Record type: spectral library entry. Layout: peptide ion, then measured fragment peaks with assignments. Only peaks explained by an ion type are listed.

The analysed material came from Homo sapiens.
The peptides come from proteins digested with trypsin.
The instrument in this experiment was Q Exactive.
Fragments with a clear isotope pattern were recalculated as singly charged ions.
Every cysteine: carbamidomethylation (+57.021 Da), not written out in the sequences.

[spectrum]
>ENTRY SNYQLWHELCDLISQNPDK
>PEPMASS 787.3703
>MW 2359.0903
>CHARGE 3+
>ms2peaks
129.103=18 = y_1-H2O
130.087=12 = y_1-NH3
133.044=10 = immonium C(cam)
136.077=59 = immonium Y
147.114=28 = y_1
159.093=16 = immonium W
173.130=11 = int(IS-CO)
174.088=8 = a_2
185.057=20 = b_2-NH3
201.125=19 = int(IS)
202.084=82 = b_2
213.089=16 = int(PD)
216.100=18 = int(SQ)
229.118=8 = int(DL)
242.152=9 = int(QL)
262.142=17 = y_2
267.110=19 = int(HE)
276.067=12 = int(CD)
292.131=27 = int(YQ)
324.148=20 = int(WH)
341.186=12 = y_3-H2O
359.195=96 = y_3
365.148=22 = b_3
389.151=14 = int(LCD)
453.190=17 = int(WHE)
456.212=22 = y_4-NH3
473.239=39 = y_4
476.179=8 = b_4-NH3
566.272=15 = int(LWHE)
584.271=14 = y_5-NH3
589.268=27 = b_5-NH3
601.297=12 = y_5
688.331=100 = y_6
801.416=53 = y_7
914.498=14 = y_8
1029.531=11 = y_9
1041.453=9 = b_8-NH3
1058.473=14 = b_8
1189.552=13 = y_10
1446.625=10 = b_11
1568.741=14 = y_13
Probability: 99%